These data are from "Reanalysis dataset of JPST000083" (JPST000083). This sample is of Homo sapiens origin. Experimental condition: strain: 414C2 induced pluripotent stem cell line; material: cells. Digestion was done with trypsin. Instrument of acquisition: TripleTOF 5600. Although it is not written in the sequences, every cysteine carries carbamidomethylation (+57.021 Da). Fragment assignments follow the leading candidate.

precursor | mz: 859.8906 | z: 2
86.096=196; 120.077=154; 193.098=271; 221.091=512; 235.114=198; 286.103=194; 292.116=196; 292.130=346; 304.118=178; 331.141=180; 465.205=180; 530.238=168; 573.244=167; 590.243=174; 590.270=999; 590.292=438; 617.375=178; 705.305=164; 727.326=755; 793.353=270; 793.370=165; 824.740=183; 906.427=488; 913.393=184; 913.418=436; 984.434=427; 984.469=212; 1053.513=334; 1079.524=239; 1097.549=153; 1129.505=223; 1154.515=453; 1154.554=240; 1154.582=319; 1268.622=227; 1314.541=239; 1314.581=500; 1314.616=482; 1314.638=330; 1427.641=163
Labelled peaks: 590.270 y(5), 727.326 y(6), 913.418 y(7), 984.434 y(8), 1097.549 y(9), 1154.554 y(10), 1314.581 y(11), 1427.641 y(12), 221.091 b(2), 292.130 b(3), 1129.505 b(10), 573.244 y(5)-NH3, 1079.524 y(9)-H2O, 193.098 a(2), 331.141 internal ICG, 86.096 imm(L/I)
Peptide: GYAICGLAWHPTCGR - 0.99
Mods: only the fixed ones
Molecular formula: C75H111N23O20S2
Monoisotopic mass: 1717.7817 Da
Precursor mass error: -8.8 ppm
Intensity explained: 49%
Bonds covered: 9 of 14
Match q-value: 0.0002
Source protein: WD repeat and HMG-box DNA-binding protein 1 (WDHD1, O75717)
Residues: 273-287
Measured neutral mass: 1717.767 Da